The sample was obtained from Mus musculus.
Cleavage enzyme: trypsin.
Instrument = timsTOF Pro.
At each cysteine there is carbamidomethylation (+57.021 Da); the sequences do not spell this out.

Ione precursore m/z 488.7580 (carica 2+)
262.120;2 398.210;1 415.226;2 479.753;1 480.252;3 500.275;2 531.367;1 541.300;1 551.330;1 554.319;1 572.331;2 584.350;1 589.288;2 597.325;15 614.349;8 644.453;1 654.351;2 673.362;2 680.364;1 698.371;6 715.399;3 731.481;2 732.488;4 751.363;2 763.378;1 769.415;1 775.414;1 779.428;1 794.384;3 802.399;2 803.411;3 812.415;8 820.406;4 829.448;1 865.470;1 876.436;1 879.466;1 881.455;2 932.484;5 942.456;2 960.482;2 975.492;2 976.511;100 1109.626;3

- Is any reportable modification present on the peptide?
  No, none to report.

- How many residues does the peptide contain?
  Peptide length = 7 residues.

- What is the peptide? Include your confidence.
  FNTPWRR, probability 98%

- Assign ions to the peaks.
  262.120 b(2)
415.226 y(6)^2+
479.753 precursor-18^2+
480.252 precursor-17^2+
500.275 y(3)-17
597.325 y(4)-17
614.349 y(4)
698.371 y(5)-17
715.399 y(5)
802.399 b(6)
812.415 y(6)-17
829.448 y(6)
976.511 precursor

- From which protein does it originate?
  Vesicular glutamate transporter 3 (Slc17a8, Q8BFU8), residues 316 to 322 (shared; other genes: 1).

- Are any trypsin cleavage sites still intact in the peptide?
  1 left uncut: after R6.

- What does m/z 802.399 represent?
  m/z 802.399 = b(6); the first 6 residues (FNTPWR), charge 1+.